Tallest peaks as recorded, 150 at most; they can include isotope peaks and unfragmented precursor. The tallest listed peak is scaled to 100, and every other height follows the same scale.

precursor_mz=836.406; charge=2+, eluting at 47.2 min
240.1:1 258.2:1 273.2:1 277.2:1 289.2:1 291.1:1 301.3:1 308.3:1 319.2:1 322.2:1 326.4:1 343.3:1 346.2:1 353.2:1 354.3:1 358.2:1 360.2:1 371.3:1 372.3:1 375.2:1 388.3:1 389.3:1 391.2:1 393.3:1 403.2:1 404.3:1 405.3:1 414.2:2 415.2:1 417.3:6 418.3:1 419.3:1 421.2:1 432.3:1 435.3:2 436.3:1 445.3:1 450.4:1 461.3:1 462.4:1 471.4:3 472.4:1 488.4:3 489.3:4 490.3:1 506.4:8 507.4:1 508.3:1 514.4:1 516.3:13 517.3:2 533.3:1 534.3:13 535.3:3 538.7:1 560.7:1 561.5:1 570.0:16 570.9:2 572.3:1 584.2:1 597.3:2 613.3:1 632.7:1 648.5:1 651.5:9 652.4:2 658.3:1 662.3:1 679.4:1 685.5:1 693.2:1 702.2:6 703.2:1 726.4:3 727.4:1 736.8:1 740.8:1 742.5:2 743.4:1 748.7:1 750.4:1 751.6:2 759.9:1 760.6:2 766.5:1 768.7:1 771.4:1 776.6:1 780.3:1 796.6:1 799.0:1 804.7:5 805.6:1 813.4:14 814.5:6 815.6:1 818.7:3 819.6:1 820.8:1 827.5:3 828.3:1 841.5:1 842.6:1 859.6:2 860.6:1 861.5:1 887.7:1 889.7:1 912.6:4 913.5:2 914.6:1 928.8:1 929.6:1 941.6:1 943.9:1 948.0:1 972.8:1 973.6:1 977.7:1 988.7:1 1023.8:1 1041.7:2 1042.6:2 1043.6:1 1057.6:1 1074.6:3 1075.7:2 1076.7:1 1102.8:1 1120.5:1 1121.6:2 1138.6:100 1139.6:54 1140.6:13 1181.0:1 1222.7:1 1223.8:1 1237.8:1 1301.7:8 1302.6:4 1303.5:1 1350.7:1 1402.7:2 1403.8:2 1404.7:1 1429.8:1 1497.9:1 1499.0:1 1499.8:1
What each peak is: 597.3 y4, 726.4 y5, 813.4 y6, 912.6 y7, 1138.6 y9, 570.0 y9²⁺, 1301.7 y10, 651.5 y10²⁺, 1402.7 y11, 702.2 y11²⁺, 534.3 b5, 516.3 b5-H2O, 506.4 a5, 827.5 parent-H2O²⁺, 535.3 b5 13C, 727.4 y5 13C, 814.5 y6 13C, 913.5 y7 13C, 1139.6 y9 13C, 1302.6 y10 13C, 1403.8 y11 13C
Peptide: LGVTYPEVSEM(ox)QFR
Assignment confidence: near certain
Modifications: oxidation on M11; Molecular formula: C74H114N18O24S; Calculated monoisotopic mass: 1670.7974 Da; Explained intensity: 66%; Backbone bonds with an ion: 7 of 13; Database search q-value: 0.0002; Order taken from the database: L1-V3, P6-E7, M11-R14

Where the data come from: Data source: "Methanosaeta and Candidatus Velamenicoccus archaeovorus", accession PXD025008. Sample conditions: run type: fraction series; organism: Methanosaeta and Candidatus Velamenicoccus archaeovorus (enrichment culture); material: cells; medium: methanogenic medium with limonene as carbon source; extract: 10 000 S pellet (10kS cells); fraction: gel slice 02. Digest: trypsin. MS2 spectra: CID, acquired on LTQ Orbitrap Velos. Fragment m/z values are accurate only to about 0.5.